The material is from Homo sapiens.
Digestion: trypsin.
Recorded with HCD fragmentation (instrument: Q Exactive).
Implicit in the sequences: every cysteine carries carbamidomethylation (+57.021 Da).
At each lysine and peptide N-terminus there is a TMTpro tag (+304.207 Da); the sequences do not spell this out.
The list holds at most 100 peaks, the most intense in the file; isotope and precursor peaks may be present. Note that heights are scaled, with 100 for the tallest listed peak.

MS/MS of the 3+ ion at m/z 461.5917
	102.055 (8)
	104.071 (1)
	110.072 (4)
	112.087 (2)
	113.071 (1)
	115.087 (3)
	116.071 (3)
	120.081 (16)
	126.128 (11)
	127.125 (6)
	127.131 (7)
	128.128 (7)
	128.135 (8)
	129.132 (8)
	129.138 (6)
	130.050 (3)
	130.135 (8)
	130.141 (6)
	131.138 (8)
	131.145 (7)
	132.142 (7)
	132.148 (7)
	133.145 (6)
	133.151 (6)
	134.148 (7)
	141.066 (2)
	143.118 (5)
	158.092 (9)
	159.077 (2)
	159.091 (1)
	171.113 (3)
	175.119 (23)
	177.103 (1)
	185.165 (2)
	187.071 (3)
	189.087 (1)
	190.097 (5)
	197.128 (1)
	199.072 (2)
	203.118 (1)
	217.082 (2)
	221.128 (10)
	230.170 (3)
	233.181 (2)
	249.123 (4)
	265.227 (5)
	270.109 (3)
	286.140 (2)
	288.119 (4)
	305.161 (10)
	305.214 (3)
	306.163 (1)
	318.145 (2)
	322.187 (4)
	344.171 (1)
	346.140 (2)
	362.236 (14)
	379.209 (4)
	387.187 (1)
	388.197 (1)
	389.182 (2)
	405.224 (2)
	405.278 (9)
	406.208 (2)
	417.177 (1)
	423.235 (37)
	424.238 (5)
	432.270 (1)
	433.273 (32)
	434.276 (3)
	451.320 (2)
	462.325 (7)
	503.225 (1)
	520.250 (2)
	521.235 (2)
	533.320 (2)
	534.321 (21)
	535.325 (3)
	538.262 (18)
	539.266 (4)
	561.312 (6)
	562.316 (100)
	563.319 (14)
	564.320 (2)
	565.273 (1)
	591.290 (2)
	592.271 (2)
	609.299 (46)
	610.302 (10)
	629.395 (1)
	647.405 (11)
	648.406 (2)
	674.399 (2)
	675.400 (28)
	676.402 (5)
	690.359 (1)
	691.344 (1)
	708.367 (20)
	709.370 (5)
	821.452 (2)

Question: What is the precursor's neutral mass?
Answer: 1381.753 Da, where the mass equals 3 times (m/z − 1.00728).

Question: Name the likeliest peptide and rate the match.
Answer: GAEIVADTFR
Reliability: confident, 99%
Runners-up: nothing close

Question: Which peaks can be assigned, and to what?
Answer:
mz,ion
175.119,y1
322.187,y2
423.235,y3
538.262,y4
609.299,y5
708.367,y6
821.452,y7
362.236,b1
433.273,b2
562.316,b3
675.400,b4
158.092,y1-NH3
305.161,y2-NH3
405.224,y3-H2O
406.208,y3-NH3
203.118,y3-H2O(2+)
520.250,y4-H2O
521.235,y4-NH3
591.290,y5-H2O
592.271,y5-NH3
690.359,y6-H2O
691.344,y6-NH3
405.278,a2
534.321,a3
647.405,a4
143.118,VA-CO internal
159.077,AD-CO internal
171.113,VA internal
187.071,AD internal
189.087,DT-CO internal
199.072,DT-H2O internal
217.082,DT internal
221.128,TF-CO internal
249.123,TF internal
270.109,ADT-H2O internal
286.140,VAD internal
288.119,ADT internal
387.187,VADT internal
102.055,E immonium
112.087,R-NH3 immonium
120.081,F immonium
305.214,cleaved tag
126.128,reporter ion
127.125,reporter ion
127.131,reporter ion
128.128,reporter ion
128.135,reporter ion
129.132,reporter ion
129.138,reporter ion
130.135,reporter ion
130.141,reporter ion
131.138,reporter ion
131.145,reporter ion
132.142,reporter ion
132.148,reporter ion
133.145,reporter ion
133.151,reporter ion
134.148,reporter ion
306.163,y2-NH3+i
424.238,y3+i
434.276,b2+i
535.325,a3+i
539.266,y4+i
563.319,b3+i
564.320,b3+2i
610.302,y5+i
648.406,a4+i
676.402,b4+i
709.370,y6+i

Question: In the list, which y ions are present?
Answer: y1, y2, y3, y4, y5, y6 and y7.